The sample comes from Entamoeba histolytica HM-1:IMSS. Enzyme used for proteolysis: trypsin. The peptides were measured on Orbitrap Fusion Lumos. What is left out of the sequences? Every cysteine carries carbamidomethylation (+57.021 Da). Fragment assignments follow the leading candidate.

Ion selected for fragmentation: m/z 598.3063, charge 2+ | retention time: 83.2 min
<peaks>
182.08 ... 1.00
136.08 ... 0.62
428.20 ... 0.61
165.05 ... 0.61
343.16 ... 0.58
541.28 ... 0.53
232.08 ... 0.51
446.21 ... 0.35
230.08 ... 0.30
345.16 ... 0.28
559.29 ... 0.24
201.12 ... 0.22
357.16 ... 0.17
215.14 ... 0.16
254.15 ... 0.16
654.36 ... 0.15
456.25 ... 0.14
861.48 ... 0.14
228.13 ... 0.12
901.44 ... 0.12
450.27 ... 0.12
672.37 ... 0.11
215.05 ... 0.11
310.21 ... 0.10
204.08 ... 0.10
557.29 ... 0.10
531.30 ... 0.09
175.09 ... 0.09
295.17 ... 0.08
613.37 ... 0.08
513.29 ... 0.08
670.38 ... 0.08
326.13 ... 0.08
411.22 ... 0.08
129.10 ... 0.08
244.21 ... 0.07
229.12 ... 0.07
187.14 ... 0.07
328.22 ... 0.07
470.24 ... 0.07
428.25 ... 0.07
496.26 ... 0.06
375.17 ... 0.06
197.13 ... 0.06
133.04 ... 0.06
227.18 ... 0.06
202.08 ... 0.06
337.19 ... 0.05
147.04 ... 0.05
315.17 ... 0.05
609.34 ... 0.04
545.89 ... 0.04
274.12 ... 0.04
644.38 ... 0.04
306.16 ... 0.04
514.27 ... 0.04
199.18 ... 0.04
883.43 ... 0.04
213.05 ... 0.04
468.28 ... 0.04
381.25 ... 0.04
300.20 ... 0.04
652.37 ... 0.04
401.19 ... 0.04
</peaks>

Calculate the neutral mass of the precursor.
M = (m/z − 1.00728) × 2 = 1194.598 Da.

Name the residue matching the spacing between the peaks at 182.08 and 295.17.
The residue mass of leucine or isoleucine (L/I) is 113.08, which matches the gap of 113.09.

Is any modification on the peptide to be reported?
Modifications to report: none.

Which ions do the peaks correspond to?
y1 = 182.08; y2 = 295.17; b2 = 232.08; b3 = 345.16; b4 = 446.21; b5 = 559.29; b6 = 672.37; b8 = 901.44; b4-H2O = 428.20; b5-H2O = 541.28; b6-H2O = 654.36; b8-H2O = 883.43; a2 = 204.08; a5 = 531.30; a6 = 644.38; int(LT-CO) = 187.14; int(LT-H2O) = 197.13; int(IL-CO) = 199.18; int(DI-CO) = 201.12; int(ND-CO) = 202.08; int(LT) = 215.14; int(IL) = 227.18; int(LN) = 228.13; int(DI) = 229.12; int(ND) = 230.08; int(CL) = 274.12; int(LTI-H2O) = 310.21; int(LTI) = 328.22; int(LND) = 343.16; int(CLT-H2O) = 357.16; int(CLT) = 375.17; int(ILND) = 456.25; imm. C(cam) = 133.04; imm. Y = 136.08

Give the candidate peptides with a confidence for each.
ACLTILNDIY (confidence 0.99)

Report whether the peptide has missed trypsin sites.
It has none.

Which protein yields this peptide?
Alcohol dehydrogenase, putative (EHI_088020, C4M6R1), residues 373 to 382 (not unique: other genes encoding it, 1).

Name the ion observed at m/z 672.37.
The peak at m/z 672.37 belongs to b6, i.e. the first 6 residues (ACLTIL), charge 1+.